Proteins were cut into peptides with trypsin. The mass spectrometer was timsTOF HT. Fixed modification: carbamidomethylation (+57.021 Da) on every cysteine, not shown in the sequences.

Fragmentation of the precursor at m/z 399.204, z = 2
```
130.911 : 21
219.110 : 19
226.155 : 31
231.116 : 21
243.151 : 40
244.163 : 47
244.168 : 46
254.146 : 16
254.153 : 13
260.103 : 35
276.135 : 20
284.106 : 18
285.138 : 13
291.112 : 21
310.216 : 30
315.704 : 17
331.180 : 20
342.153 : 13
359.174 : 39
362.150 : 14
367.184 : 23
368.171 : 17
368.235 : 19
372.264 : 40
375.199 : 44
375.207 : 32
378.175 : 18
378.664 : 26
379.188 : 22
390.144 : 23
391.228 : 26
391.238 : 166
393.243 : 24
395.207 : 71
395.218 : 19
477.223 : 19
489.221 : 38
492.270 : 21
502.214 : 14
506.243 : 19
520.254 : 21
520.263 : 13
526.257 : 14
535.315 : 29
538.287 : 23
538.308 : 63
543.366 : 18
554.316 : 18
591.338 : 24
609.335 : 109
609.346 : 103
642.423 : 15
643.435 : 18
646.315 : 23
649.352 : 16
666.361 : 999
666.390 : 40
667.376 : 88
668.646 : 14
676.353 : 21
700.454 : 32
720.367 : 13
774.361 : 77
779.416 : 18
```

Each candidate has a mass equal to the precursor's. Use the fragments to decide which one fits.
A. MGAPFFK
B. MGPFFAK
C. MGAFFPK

C (MGAFFPK). The matched b and y ions number 4 for A, 2 for B and 6 for C.

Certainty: 99%
Interpreted peaks:
244.168	y2 +PK
391.238	y3 +F
538.308	y4 +F
609.335	y5 +A
666.361	y6 +G
260.103	b3 +MGA
226.155	y2-H2O
276.135	internal GAF